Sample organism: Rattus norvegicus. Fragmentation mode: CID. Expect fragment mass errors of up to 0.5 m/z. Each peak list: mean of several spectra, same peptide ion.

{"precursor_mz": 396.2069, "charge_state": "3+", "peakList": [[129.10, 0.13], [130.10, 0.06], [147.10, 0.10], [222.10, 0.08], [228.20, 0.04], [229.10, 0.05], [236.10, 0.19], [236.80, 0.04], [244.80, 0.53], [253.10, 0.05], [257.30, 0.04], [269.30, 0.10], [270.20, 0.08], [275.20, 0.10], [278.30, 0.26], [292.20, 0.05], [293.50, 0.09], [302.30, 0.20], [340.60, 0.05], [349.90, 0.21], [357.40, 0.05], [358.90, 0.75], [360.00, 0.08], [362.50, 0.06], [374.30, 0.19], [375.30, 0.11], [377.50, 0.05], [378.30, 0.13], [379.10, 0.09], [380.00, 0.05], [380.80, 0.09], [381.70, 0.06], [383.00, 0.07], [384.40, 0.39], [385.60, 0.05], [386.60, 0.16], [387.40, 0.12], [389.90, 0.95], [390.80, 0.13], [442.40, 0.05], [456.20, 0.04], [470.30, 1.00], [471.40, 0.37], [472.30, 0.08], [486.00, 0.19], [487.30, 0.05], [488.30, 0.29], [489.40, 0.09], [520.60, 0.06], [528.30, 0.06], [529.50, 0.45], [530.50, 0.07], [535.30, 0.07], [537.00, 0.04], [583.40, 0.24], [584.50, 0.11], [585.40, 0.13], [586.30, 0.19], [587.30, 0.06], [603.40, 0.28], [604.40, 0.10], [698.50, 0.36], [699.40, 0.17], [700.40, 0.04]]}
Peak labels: 147.10 [y1] | 244.80 [y4++] | 257.30 [y2-H2O] | 275.20 [y2] | 302.30 [y5++] | 358.90 [y6++] | 470.30 [y4-H2O] | 471.40 [y4-H2O M+1] | 488.30 [y4] | 489.40 [y4 M+1] | 537.00 [y9++] | 603.40 [y5] | 604.40 [y5 M+1]
Hits:
* NENLLDVNQK (almost certain, 98%)
Formula: C49H83N15O19 | Calculated monoisotopic mass: 1185.5990 Da | Intensity explained: 37% | Order taken from the database: E2-L4, V7-N8